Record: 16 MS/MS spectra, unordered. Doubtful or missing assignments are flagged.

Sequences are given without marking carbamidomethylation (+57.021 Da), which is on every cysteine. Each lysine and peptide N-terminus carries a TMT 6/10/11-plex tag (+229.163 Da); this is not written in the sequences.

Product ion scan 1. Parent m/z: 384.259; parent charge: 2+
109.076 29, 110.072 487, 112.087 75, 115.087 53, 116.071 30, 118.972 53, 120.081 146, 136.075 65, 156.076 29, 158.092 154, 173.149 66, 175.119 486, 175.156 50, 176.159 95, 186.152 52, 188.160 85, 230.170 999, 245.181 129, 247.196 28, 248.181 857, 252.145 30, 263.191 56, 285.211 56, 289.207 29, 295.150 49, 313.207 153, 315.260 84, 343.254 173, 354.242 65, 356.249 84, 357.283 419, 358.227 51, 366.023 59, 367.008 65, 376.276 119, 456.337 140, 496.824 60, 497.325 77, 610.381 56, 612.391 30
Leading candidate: unknown

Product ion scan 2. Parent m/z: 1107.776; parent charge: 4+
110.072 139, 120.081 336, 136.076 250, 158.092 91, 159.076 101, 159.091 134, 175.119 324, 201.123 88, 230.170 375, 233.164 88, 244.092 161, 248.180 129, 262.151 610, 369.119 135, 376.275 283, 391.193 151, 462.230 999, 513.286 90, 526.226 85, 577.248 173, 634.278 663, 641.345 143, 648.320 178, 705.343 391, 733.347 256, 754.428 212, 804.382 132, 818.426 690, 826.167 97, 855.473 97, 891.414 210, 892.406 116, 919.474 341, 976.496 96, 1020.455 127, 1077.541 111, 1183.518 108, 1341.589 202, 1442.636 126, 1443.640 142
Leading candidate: no confident match

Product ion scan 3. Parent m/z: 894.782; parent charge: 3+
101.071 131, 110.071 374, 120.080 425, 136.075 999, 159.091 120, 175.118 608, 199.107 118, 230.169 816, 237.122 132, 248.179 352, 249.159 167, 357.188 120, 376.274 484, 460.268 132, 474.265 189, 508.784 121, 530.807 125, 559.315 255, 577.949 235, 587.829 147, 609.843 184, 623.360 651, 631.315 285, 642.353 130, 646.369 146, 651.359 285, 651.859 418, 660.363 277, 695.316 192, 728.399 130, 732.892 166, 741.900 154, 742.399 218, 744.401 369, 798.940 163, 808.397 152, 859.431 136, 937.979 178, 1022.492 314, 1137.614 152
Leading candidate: unidentified

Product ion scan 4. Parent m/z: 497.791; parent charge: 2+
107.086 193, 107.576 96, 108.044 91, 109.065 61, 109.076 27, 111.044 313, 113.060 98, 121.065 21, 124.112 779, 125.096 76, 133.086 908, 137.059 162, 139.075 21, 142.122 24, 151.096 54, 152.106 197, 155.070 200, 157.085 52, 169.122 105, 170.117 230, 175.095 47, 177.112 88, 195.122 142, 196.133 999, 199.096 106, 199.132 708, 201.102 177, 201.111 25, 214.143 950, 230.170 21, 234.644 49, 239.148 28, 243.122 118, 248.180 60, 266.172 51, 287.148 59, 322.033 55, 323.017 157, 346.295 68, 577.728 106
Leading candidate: no peptide assigned

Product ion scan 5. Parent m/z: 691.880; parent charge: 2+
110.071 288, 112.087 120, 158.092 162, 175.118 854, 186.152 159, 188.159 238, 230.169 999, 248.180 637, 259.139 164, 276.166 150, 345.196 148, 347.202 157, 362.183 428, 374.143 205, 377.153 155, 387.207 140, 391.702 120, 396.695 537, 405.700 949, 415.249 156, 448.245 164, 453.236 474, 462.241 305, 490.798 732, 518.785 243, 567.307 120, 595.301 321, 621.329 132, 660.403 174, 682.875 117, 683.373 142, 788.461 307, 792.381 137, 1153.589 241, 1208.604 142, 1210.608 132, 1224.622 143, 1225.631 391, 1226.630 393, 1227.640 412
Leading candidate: MVLSGALCFR
Probability correct: 45%
Runners-up: other (55%)
Ions assigned: 230.169 is tag ion, 405.700 is y7^2+, 175.118 is y1, 396.695 is y7-H2O^2+, 453.236 is y8-H2O^2+, 362.183 is y6^2+, 595.301 is y4, 462.241 is y8^2+, 158.092 is y1-NH3, 683.373 is precursor-H2O^2+ iso1, 792.381 is y7-H2O, 112.087 is immonium R-NH3, 682.875 is precursor-H2O^2+

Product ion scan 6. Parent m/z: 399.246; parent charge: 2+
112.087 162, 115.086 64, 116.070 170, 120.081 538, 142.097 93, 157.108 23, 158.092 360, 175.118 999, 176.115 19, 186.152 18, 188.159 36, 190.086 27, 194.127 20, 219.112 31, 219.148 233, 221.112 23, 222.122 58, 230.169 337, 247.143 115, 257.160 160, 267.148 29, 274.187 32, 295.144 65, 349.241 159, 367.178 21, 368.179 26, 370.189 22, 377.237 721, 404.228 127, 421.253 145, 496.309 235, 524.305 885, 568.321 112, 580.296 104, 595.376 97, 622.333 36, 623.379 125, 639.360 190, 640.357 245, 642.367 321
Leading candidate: no peptide assigned

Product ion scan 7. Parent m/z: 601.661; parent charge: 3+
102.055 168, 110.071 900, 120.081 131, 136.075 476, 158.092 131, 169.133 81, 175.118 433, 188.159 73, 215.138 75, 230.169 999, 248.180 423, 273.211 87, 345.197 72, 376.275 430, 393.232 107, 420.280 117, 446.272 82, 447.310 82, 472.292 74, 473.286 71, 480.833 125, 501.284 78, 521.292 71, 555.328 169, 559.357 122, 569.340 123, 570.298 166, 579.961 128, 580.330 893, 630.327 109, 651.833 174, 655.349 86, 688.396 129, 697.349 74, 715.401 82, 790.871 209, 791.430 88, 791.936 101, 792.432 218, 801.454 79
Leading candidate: unassigned

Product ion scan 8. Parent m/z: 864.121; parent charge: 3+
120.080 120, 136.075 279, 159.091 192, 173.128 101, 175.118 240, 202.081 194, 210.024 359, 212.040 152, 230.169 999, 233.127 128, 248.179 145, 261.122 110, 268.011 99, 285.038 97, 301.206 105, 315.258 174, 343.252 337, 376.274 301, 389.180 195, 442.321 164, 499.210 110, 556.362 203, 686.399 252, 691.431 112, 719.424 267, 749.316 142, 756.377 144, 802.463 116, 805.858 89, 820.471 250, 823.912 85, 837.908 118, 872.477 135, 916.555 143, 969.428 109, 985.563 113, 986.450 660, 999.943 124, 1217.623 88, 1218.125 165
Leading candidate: ATYEKECGNYPGFLTILR
Probability correct: 60%
Runners-up: other (40%)
Ions assigned: 230.169 is tag ion, 136.075 is immonium Y, 175.118 is y1, 756.377 is b9^2+, 916.555 is y8, 120.080 is immonium F, 837.908 is b10^2+, 301.206 is b1

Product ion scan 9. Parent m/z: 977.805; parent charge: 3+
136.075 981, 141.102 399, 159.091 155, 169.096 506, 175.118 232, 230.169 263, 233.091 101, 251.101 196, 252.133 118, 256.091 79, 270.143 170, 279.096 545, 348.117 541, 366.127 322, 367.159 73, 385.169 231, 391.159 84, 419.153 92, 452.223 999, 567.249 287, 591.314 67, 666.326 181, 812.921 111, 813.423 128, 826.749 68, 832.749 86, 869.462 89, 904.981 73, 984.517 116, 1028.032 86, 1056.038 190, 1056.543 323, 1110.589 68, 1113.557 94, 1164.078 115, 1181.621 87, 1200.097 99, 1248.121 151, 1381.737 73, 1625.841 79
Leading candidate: unidentified

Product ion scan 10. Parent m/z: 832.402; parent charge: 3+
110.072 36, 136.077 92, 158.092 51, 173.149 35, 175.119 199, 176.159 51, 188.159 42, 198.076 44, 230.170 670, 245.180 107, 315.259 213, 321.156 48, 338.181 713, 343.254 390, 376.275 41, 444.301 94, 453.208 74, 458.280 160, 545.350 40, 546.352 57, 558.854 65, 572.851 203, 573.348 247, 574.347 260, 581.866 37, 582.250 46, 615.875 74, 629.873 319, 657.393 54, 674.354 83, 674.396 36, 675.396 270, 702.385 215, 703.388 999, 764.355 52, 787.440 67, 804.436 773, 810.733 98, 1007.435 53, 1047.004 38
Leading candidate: no confident match

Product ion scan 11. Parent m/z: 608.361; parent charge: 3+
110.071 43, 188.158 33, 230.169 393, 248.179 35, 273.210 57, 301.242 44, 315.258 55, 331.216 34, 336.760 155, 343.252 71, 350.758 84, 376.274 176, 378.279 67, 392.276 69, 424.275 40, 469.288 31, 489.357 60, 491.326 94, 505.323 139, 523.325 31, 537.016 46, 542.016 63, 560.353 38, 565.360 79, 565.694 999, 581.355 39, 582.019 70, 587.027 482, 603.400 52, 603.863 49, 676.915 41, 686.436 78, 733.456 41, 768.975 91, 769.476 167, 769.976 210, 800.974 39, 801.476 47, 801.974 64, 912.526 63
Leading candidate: LKM(ox)PEM(ox)NIK
Probability correct: 75%
Runners-up: other (25%)
Ions assigned: 587.027 is precursor-CH4SO^3+, 230.169 is tag ion, 376.274 is y1, 350.758 is b2^2+, 686.436 is y4-CH4SO, 343.252 is b1, 912.526 is y6-CH4SO, 489.357 is y2, 315.258 is a1, 603.400 is y3, 424.275 is b3^2+

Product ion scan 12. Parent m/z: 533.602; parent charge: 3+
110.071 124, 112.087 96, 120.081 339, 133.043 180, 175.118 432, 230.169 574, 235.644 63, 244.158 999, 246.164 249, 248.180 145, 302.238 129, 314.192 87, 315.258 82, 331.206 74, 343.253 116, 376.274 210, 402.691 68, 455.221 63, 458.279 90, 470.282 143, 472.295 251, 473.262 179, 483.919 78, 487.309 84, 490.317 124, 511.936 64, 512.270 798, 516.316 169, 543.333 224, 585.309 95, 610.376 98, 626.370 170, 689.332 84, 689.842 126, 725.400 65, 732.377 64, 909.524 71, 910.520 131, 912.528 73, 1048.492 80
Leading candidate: LEAM(ox)CFDGVRR
Probability correct: 85%
Runners-up: other (15%)
Ions assigned: 244.158 is y4^2+, 512.270 is precursor-CH4SO^3+, 230.169 is tag ion, 175.118 is y1, 120.081 is immonium F, 472.295 is b2, 543.333 is b3, 133.043 is immonium C(cam), 626.370 is b4-CH4SO, 470.282 is y4-NH3, 343.253 is b1, 112.087 is immonium R-NH3, 585.309 is y5-NH3, 314.192 is y2-NH3, 487.309 is y4, 315.258 is a1, 1048.492 is b7-CH4SO, 732.377 is y6-NH3, 455.221 is y7^2+, 235.644 is y4-NH3^2+

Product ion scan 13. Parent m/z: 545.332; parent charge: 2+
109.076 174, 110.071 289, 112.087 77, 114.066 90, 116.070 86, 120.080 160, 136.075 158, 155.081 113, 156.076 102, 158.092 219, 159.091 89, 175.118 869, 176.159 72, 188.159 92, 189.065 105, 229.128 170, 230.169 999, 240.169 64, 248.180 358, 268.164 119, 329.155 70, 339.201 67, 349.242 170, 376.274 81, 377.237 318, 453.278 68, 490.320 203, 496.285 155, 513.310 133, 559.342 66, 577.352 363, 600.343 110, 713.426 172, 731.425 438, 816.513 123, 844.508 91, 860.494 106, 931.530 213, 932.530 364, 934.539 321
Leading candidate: FLSPGIAR
Probability correct: 90%
Runners-up: nothing close
Ions assigned: 230.169 is tag ion, 175.118 is y1, 731.425 is b5, 577.352 is b3, 377.237 is b1, 158.092 is y1-NH3, 490.320 is b2, 713.426 is y7, 349.242 is a1, 229.128 is y2-NH3, 120.080 is immonium F, 496.285 is y5-NH3, 513.310 is y5, 816.513 is a6, 268.164 is internal-PGI, 155.081 is internal-PG, 600.343 is y6, 844.508 is b6, 112.087 is immonium R-NH3, 339.201 is internal-PGIA, 559.342 is b3-H2O

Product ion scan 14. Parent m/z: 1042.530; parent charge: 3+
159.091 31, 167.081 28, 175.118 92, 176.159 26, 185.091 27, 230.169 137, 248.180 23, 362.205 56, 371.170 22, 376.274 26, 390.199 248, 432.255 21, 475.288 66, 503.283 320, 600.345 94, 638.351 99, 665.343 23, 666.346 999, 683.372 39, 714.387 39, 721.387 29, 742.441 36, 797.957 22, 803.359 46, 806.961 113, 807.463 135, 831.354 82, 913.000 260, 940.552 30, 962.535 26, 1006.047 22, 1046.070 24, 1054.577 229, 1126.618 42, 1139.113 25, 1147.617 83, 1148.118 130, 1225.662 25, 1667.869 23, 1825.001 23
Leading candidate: unassigned

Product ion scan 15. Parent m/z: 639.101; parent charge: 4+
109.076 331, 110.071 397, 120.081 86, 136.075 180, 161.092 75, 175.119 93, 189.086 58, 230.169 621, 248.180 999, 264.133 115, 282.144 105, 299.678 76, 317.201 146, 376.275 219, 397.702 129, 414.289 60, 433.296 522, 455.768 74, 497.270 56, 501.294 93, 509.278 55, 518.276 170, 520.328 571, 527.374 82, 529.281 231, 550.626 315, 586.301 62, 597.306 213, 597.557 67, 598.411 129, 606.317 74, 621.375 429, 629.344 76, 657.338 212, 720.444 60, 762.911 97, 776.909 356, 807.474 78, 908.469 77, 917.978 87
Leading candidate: none found

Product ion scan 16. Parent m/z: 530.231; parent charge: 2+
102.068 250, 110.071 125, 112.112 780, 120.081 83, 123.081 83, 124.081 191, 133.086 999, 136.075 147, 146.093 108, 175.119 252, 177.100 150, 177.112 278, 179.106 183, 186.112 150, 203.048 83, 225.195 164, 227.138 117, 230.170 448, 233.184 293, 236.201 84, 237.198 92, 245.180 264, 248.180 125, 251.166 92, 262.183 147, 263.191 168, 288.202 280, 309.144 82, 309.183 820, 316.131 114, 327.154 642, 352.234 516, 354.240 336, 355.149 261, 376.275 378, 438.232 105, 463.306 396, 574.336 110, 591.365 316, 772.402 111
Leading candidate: unknown

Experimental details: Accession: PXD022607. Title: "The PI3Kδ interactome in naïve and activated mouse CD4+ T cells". The biological material was derived from Mus musculus. Recorded for this sample: material: CD4+ T cell blasts; extract: streptavidin affinity purification; mixed: p110δ-AviTag vs control pull-down, unstimulated vs TCR-stimulated. The protease here was trypsin. MS2 spectra: HCD, acquired on Q Exactive Plus.